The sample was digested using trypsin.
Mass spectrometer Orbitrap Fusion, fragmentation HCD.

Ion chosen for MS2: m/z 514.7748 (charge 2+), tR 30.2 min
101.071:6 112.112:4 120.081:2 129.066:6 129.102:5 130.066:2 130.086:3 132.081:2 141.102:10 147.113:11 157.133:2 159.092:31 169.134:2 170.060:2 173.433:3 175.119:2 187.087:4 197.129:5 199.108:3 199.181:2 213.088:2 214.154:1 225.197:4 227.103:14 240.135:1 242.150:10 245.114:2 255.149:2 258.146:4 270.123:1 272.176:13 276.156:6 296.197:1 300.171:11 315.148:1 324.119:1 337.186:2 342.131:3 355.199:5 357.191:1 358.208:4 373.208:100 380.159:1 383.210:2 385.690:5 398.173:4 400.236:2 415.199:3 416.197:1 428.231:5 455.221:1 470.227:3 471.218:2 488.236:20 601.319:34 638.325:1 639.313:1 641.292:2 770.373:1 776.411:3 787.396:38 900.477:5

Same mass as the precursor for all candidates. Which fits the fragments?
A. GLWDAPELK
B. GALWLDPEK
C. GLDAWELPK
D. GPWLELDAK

The answer is GALWLDPEK, option B.

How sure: 0.99
Ion assignments: 147.113 [y1] | 276.156 [y2] | 373.208 [y3] | 488.236 [y4] | 601.319 [y5] | 787.396 [y6] | 900.477 [y7] | 129.066 [b2] | 242.150 [b3] | 428.231 [b4] | 129.102 [y1-H2O] | 130.086 [y1-NH3] | 258.146 [y2-H2O] | 355.199 [y3-H2O] | 470.227 [y4-H2O] | 770.373 [y6-NH3] | 385.690 [y6-NH3²⁺] | 638.325 [b6-H2O] | 101.071 [a2] | 214.154 [a3] | 400.236 [a4] | 199.108 [int(PE-CO)] | 213.088 [int(DP)] | 227.103 [int(PE)] | 272.176 [int(LW-CO)] | 300.171 [int(LW)] | 324.119 [int(DPE-H2O)] | 342.131 [int(DPE)] | 415.199 [int(WLD)] | 159.092 [W immonium]